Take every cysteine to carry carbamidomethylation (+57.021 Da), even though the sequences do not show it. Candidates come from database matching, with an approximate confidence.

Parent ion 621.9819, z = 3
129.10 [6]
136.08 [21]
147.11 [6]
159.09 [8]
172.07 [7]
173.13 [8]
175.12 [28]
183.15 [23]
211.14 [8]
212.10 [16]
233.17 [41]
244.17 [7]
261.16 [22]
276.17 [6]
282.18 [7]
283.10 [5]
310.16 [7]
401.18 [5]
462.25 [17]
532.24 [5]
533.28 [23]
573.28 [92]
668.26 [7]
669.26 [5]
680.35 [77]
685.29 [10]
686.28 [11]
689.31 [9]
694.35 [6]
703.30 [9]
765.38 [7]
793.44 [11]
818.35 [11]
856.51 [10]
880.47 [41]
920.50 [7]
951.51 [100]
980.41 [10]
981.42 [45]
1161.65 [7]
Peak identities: 175.12 -> y1, 276.17 -> y2, 462.25 -> y3, 533.28 -> y4, 680.35 -> y5, 793.44 -> y6, 880.47 -> y7, 951.51 -> y8, 1161.65 -> y10, 172.07 -> b2, 401.18 -> b4, 703.30 -> b7, 283.10 -> b3-NH3, 685.29 -> b7-H2O, 686.28 -> b7-NH3, 183.15 -> internal PI-CO, 211.14 -> internal PI, 212.10 -> internal NP, 233.17 -> internal IF-CO, 261.16 -> internal IF, 282.18 -> internal PIA, 159.09 -> W immonium
Candidate peptides: {"GNQTSTNPIASIFAWTR": "secure"}
Mods: none
Precursor error: -2.0 ppm
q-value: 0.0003
Observed mass: 1862.924 Da
Order not shown by the fragments: G1-N2, Q3-T4, S5-N7, P8-I9

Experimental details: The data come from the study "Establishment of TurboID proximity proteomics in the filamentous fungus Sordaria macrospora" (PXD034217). Sample species: Sordaria macrospora. Conditions of this sample: material: mycelium; medium: Sordaria Westergaard's medium with 50 nM biotin and 40 mg/L arginine; time: 4 days growth; treatment: biotin boost 10 µM, 30 min; extract: biotin affinity purification (Strep-Tactin). Proteolysis was carried out with trypsin. The experiment used Q Exactive HF as its mass spectrometer. Processing: isotope clusters collapsed and converted to charge 1; other peaks left as measured.